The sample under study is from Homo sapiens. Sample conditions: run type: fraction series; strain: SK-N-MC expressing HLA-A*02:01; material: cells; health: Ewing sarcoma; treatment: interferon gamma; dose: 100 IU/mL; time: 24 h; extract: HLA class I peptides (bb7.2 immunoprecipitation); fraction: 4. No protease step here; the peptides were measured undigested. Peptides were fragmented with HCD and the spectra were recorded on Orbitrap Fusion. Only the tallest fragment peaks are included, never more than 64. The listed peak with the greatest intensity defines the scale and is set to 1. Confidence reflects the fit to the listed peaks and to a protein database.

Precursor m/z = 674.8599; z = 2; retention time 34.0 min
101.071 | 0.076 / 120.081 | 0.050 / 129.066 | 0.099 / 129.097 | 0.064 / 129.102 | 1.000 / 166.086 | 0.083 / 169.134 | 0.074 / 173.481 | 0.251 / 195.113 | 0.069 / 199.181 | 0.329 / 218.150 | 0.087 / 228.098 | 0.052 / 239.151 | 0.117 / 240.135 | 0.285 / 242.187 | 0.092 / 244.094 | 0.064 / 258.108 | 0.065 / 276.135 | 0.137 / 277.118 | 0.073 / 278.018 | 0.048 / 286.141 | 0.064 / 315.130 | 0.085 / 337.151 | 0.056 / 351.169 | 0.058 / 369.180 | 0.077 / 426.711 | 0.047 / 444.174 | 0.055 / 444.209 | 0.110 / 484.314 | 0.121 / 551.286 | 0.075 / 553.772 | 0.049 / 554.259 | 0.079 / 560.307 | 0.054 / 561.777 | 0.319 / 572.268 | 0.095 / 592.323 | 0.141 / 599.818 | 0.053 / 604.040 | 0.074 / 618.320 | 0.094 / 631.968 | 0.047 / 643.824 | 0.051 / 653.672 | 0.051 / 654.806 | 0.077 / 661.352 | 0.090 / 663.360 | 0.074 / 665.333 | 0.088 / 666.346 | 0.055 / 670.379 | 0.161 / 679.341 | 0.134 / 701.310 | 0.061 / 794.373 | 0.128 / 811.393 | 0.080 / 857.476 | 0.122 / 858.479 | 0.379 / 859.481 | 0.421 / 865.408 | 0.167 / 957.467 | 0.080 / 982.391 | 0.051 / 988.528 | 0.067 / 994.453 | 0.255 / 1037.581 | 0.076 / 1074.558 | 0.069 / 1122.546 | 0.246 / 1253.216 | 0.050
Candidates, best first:
- ILKEADQKEQF [firm]
Molecular formula: C60H97N15O20
Monoisotopic mass: 1347.7034 Da
Mass error: +1.3 ppm
Explained intensity: 37%
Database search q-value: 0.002
Species: Homo sapiens
Neutral mass: 1347.705 Da
Order not fixed by the main ion series: K8-Q10
Peak identities: 166.086: y1, 551.286: y4, 679.341: y5, 794.373: y6, 865.408: y7, 994.453: y8, 1122.546: y9, 561.777: y9^2, 618.320: y10^2, 484.314: b4, 670.379: b6, 592.323: b10^2, 276.135: y2-H2O, 277.118: y2-NH3, 199.181: a2, 666.346: precursor-NH3^2, 315.130: internal-ADQ, 444.174: internal-EADQ, 444.209: internal-KEAD, 101.071: Imm-Q, 120.081: Imm-F